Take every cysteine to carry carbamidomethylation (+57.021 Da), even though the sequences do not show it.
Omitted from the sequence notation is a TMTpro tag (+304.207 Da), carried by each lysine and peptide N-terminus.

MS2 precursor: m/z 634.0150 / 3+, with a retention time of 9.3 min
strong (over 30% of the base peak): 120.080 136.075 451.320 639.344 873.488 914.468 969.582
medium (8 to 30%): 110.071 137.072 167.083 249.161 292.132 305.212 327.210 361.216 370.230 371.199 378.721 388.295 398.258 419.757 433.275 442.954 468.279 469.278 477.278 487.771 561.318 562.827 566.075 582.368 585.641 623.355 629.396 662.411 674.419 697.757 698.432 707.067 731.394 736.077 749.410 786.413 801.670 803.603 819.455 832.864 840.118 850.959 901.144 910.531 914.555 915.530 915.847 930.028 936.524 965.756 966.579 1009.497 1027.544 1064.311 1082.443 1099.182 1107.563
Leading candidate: YGNFQLYQMK [very strong]
Mods: only the fixed ones | Monoisotopic mass: 1899.0210 Da | Share of listed intensity explained: 34% | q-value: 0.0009 | Source protein: Interferon-induced protein with tetratricopeptide repeats 2 (IFIT2, P09913) | Residues: 377-386 | Protein's organism: Homo sapiens
Fragment matches: [(120.080, "imm(F)"), (136.075, "imm(Y)"), (451.320, "y1"), (468.279, "b1"), (582.368, "y2"), (639.344, "b3"), (786.413, "b4"), (873.488, "y4"), (914.468, "b5"), (1027.544, "b6")]

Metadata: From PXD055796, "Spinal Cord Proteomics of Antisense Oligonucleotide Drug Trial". The sample analysed here came from Homo sapiens. Sample details: run type: fraction series; material: spinal cord tissue; extract: high-pH reversed-phase peptide fraction; fraction: 25. Peptides were generated by digestion with trypsin. Data were collected with HCD fragmentation on Orbitrap Astral.